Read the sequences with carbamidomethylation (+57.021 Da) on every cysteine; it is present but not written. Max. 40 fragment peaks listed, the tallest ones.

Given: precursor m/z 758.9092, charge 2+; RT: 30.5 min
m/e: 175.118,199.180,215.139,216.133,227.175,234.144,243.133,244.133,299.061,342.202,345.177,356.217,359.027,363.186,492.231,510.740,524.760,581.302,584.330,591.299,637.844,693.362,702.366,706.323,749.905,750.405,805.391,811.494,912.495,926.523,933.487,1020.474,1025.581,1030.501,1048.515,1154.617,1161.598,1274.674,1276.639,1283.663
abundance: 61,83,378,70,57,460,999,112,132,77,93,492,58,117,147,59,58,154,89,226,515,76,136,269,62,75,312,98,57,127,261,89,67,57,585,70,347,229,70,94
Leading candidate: LELLDKVN[+0.9840]VEESK
Conf.: 99%
Also possible: nothing close
Modified residues: deamidation on N8 | Elemental formula: C66H113N15O25 | Precursor mass error: +0.4 ppm | Bonds covered: 11 of 12 | Precursor neutral mass: 1515.804 Da
Fragment matches:
| m/z | ion |
|---|---|
| 234.144 | y_2 |
| 363.186 | y_3 |
| 492.231 | y_4 |
| 591.299 | y_5 |
| 706.323 | y_6 |
| 805.391 | y_7 |
| 933.487 | y_8 |
| 1048.515 | y_9 |
| 524.760 | y_9++ |
| 1161.598 | y_10 |
| 581.302 | y_10++ |
| 1274.674 | y_11 |
| 637.844 | y_11++ |
| 702.366 | y_12++ |
| 243.133 | b_2 |
| 356.217 | b_3 |
| 584.330 | b_5 |
| 811.494 | b_7 |
| 926.523 | b_8 |
| 1025.581 | b_9 |
| 1154.617 | b_10 |
| 1283.663 | b_11 |
| 216.133 | y_2-H2O |
| 345.177 | y_3-H2O |
| 1030.501 | y_9-H2O |
| 693.362 | y_12-H2O++ |
| 215.139 | a_2 |
| 749.905 | precursor-H2O++ |
| 199.180 | internal-LL-CO |
| 227.175 | internal-LL |
| 342.202 | internal-LLD |
| 750.405 | precursor-H2O++ M+1 |

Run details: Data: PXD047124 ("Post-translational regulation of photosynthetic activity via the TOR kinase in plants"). Derived from Nicotiana benthamiana. Experimental condition: material: leaf; treatment: biotin labelling; time: 2 h; extract: streptavidin enrichment of biotinylated proteins. Digestion of the proteins employed trypsin. Fragmentation: HCD; instrument: Q Exactive.